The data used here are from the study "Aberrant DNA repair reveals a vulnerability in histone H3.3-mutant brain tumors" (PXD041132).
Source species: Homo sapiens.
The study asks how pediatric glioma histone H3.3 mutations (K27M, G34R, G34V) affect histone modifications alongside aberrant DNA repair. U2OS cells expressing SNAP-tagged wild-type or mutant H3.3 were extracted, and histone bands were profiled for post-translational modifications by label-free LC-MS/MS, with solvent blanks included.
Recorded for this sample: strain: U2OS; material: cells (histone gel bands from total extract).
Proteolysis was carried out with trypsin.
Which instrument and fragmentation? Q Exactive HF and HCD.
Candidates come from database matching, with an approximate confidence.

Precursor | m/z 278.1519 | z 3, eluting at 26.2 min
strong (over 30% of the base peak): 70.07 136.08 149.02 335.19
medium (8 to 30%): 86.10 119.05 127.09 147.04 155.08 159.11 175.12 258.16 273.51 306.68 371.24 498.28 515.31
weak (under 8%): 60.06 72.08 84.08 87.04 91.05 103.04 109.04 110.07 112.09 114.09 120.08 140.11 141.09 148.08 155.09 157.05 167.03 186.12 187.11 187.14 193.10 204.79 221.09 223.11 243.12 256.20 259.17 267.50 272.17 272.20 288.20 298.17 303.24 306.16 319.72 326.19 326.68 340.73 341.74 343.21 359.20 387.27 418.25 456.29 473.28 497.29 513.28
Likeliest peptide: YGPPSRR
Probability correct: 0.98
Molecular formula: C36H57N13O10
Theoretical neutral mass: 831.4351 Da
Precursor error: -1.5 ppm
Bonds covered: 5 of 6
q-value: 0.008
Source protein: Serine/arginine-rich splicing factor 1 (SRSF1, Q07955)
Protein positions: 112-118
Neutral mass: 831.434 Da
Residues the ladder does not order: S5-R6
Peak labels: 70.07 (imm. P), 112.09 (imm. R-NH3), 127.09 (internal GP-CO), 136.08 (imm. Y), 155.08 (internal GP), 175.12 (y1), 193.10 (a2), 204.79 (y5 3+), 221.09 (b2), 258.16 (y4 2+), 298.17 (y5-NH3 2+), 306.68 (y5 2+), 326.19 (y6-H2O 2+), 326.68 (y6-NH3 2+), 335.19 (y6 2+), 418.25 (y3), 497.29 (y4-H2O), 498.28 (y4-NH3), 515.31 (y4)